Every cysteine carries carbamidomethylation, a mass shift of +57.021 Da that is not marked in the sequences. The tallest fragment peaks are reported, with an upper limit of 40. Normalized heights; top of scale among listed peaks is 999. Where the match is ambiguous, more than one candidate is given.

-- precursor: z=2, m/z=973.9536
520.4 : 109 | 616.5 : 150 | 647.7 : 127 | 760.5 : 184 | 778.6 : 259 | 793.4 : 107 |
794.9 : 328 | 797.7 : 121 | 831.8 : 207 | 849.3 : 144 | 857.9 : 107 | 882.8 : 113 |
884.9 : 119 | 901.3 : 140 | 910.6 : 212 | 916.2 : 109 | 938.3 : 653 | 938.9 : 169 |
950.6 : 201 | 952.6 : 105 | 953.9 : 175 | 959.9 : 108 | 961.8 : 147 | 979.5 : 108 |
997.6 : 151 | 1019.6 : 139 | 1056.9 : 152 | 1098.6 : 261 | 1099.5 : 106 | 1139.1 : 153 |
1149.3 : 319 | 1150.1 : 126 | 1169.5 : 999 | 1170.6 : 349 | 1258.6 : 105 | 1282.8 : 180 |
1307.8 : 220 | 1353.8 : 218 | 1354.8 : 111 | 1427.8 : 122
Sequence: TFGCGAAIATSSMATEMIK
How sure: very likely, 90%
Runners-up: none
Precursor error: -1.1 ppm | Share of listed intensity explained: 47% | Cleavages seen: 7 of 18 | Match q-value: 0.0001 | Observed mass: 1945.893 Da | Stretches of unproven order: T1-A6, S12-T15, E16-K19
Fragment ions: y4 520.4, b8-H2O 760.5, b8 778.6, y8 910.6, b10 950.6, y9-H2O 979.5, y9 997.6, b11-H2O 1019.6, y10 1098.6, y10 iso1 1099.5, y11 1169.5, y11 iso1 1170.6, y12 1282.8, y13 1353.8, y13 iso1 1354.8, b15 1427.8

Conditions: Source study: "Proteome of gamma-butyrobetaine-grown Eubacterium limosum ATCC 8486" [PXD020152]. In terms of species, the sample is from Eubacterium limosum. Sample conditions: strain: ATCC 8486; genome: CP019962.1; material: cells; treatment: gamma-butyrobetaine as growth substrate; dose: 50 mM; medium: defined anaerobic low salt medium. The proteins had been digested by trypsin. What were the spectra measured on? Orbitrap Fusion. Fragment tolerance: 0.5 m/z.